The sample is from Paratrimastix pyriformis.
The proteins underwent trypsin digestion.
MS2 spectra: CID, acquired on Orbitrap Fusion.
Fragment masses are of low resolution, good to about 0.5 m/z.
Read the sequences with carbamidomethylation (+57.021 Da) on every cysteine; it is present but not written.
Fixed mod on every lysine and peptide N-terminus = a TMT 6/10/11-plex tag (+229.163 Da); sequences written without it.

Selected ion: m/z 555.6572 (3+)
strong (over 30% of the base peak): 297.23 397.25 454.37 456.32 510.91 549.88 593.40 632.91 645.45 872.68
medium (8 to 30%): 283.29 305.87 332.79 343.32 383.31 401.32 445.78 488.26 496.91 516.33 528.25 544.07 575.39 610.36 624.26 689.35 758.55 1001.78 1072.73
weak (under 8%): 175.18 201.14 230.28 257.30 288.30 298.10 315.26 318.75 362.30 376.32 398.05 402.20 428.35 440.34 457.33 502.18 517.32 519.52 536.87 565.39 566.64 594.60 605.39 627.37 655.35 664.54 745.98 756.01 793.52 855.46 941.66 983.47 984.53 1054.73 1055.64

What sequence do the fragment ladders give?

Precursor neutral mass is 1663.950 Da (m/z 555.6572, charge state 3+).

Reading from the C-terminal end, the y series starts at water plus a proton (19.018):
y1 175.18: +156.16 = R
y2 288.30: +113.12 = L/I
y3 401.32: +113.02 = L/I
y4 516.33: +115.01 = D
y5 645.45: +129.12 = E
y6 758.55: +113.10 = L/I
y7 872.68: +114.13 = N
y8 1001.78: +129.10 = E
y9 1072.73: +70.95 = A
Mass difference, last y ion to MH+: 592.23 = a gap (residues unknown)

The b ions, taken from the N-terminus, build up from a proton (1.007):
b1 343.32: +342.31 = L/I with the terminal +229.16
b2 456.32: +113.00 = L/I
b3 593.40: +137.08 = H
b4 664.54: +71.14 = A
b5 793.52: +128.98 = E

The match is LLHAENIEDLIR (calculated mass 1663.946 Da). The steps do not tell L from I, so the letters chosen there are not shown by the ladders.

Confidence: 0.99
Interpreted peaks: y_1 at 175.18, y_2 at 288.30, y_3 at 401.32, y_4 at 516.33, y_5 at 645.45, y_6 at 758.55, y_7 at 872.68, y_8 at 1001.78, y_9 at 1072.73, y_9++ at 536.87, y_10++ at 605.39, b_1 at 343.32, b_2 at 456.32, b_3 at 593.40, b_3++ at 297.23, b_4 at 664.54, b_4++ at 332.79, b_5 at 793.52, b_5++ at 397.25, b_6++ at 454.37, b_7++ at 510.91, b_9++ at 632.91, b_10++ at 689.35, b_11++ at 745.98, y_3-H2O at 383.31, y_5-H2O at 627.37, a_1 at 315.26, a_3 at 565.39, y_9-H2O++ or y_9-NH3++ at 528.25, b_8++ or b_3-H2O at 575.39, b_9-H2O++ or b_9-NH3++ at 624.26, precursor-H2O+++ at 549.88, y_3 M+1 at 402.20, b_2 M+1 at 457.33, y_4 M+1 at 517.32, b_3 M+1 at 594.60